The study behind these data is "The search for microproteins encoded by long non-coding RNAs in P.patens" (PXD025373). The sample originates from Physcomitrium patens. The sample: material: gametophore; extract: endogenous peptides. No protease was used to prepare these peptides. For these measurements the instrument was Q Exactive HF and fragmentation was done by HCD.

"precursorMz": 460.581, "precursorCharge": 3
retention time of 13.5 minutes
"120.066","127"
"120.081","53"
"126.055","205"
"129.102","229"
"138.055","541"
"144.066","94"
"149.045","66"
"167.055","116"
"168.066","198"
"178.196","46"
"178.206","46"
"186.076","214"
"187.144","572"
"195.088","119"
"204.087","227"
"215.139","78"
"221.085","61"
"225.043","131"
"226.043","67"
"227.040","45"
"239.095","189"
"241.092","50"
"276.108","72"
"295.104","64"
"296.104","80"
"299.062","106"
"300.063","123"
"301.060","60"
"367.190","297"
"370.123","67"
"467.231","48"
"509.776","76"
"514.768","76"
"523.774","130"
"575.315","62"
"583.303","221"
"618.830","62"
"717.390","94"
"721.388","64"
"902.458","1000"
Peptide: TIGHVDHGKTTLT
Est. probability: 90%
Also possible: -
Molecular formula: C59H98N18O20; Matched intensity: 19%; Backbone bonds with an ion: 3 of 12; Observed mass: 1378.721 Da; Residues whose order the peaks leave open: T1-I2, G3-T10, T11-L12
Annotated peaks:
120.07 y1
583.30 y11++
215.14 b2
523.77 b10++
514.77 b10-H2O++
187.14 a2